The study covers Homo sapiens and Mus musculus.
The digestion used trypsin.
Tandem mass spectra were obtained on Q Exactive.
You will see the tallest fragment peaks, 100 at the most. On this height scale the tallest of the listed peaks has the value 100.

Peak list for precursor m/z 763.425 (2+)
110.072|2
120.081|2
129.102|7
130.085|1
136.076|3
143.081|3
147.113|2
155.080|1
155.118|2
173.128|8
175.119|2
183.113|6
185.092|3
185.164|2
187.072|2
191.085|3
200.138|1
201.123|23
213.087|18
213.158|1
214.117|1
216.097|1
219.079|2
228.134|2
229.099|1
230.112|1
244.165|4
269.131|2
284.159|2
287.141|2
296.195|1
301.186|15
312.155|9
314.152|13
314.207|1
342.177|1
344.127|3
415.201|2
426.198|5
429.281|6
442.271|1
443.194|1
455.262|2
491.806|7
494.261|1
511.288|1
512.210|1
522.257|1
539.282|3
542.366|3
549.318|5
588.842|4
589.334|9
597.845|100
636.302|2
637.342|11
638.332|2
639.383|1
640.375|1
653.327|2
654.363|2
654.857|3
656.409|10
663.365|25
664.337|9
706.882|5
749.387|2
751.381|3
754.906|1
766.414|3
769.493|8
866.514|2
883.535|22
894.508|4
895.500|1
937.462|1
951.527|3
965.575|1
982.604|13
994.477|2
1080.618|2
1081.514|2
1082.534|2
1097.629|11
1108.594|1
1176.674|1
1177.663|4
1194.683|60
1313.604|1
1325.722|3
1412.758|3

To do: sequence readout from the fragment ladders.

With a charge of 2+, the precursor at m/z 763.425 amounts to 1524.835 Da as a neutral molecule.

The y-ion series, read from the C-terminus, with a start of 19.018 (water plus a proton):
y1 147.113: +128.095 = K
y2 244.165: +97.052 = P
y3 301.186: +57.021 = G
y4 429.281: +128.095 = K
y5 542.366: +113.085 = L/I
y6 656.409: +114.043 = N
y7 769.493: +113.084 = L/I
y8 883.535: +114.042 = N
y9 982.604: +99.069 = V
y10 1097.629: +115.025 = D
y11 1194.683: +97.054 = P
y12 1325.722: +131.039 = M
y13 1412.758: +87.036 = S
Between the last y ion and the whole peptide (MH+): 113.08 = L/I

Result: ISMPDVNLNLKGPK, 1524.833 Da (calculated). Telling L from I takes more than these masses.

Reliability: 99%
Marked peaks:
y1-H2O 129.10
y1-NH3 130.09
y1 147.11
int(GP) 155.08
a2 173.13
b2-H2O 183.11
int(PD-CO) 185.09
int(SM-CO) 191.09
int(NL-CO) 200.14
b2 201.12
int(PD) 213.09
int(VN) 214.12
int(SM) 219.08
int(NL) 228.13
int(MP) 229.10
y2 244.17
y3-NH3 284.16
y3 301.19
int(PDV) 312.16
b3-H2O 314.15
int(NLN) 342.18
int(MPD) 344.13
int(PDVN) 426.20
y4 429.28
y8^2 442.27
int(MPDV) 443.19
int(NLNL) 455.26
y9^2 491.81
int(PDVNL) 539.28
y5 542.37
y10^2 549.32
y11-H2O^2 588.84
y11-NH3^2 589.33
y11^2 597.85
y6-NH3 639.38
int(PDVNLN) 653.33
y12-H2O^2 654.36
y12-NH3^2 654.86
y6 656.41
y12^2 663.37
y13^2 706.88
prec-NH3^2 754.91
y7 769.49
y8-NH3 866.51
y8 883.54
y9-NH3 965.58
y9 982.60
y10 1097.63
y11-H2O 1176.67
y11-NH3 1177.66
y11 1194.68
y12 1325.72
y13 1412.76